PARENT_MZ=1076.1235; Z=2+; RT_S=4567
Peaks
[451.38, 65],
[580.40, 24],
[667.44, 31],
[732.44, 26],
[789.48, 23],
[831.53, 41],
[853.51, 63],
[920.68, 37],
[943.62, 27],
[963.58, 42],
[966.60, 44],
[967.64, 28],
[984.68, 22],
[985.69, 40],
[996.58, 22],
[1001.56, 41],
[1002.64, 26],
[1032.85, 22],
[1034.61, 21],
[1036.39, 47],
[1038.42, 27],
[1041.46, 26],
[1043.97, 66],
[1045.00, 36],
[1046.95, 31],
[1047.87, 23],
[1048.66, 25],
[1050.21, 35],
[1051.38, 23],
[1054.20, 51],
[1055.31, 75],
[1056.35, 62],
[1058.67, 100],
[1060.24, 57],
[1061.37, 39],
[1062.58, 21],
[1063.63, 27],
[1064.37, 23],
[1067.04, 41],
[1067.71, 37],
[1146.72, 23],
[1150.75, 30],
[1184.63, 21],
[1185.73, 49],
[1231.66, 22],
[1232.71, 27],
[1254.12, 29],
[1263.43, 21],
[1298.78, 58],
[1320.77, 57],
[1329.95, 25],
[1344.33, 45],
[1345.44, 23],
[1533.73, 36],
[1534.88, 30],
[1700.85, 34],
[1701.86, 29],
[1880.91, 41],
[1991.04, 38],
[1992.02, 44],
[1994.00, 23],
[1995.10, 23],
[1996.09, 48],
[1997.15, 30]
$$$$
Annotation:
  451.38 y1
  853.51 y4
  1298.78 b11
  1320.77 y9
  1185.73 b10
  966.60 y5
  1067.04 p-H2O++
  831.53 b6
  1001.56 b8
  1533.73 y11
  1700.85 b14
  667.44 y3
  1534.88 y11 isotope
  1150.75 y7
  1701.86 b14 isotope
  967.64 y5 isotope
  732.44 b5
  1002.64 b8 isotope
  580.40 y2
Suggested sequence: [TMTpro]-AGQGNVGLALLWSEK[TMTpro] (99%)
Modified residues: a TMTpro tag on the N-terminus and a TMTpro tag on K15
Monoisotopic mass: 2150.2345 Da
Share of listed intensity explained: 33%
Bonds covered: 9 of 14
Organism: Homo sapiens
Measured neutral mass: 2150.232 Da
Order taken from the database: A1-G4, G7-L8, A9-L10

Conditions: The sample was sourced from Homo sapiens. Experimental condition: strain: HEK293T; material: cultured cells; extract: AHA-labelled newly synthesized proteins, streptavidin enrichment. Cleavage enzyme: trypsin. The fragmentation method was CID, and the measurements were made on Orbitrap Fusion Lumos. MS2 resolution: low (0.5 m/z tolerance).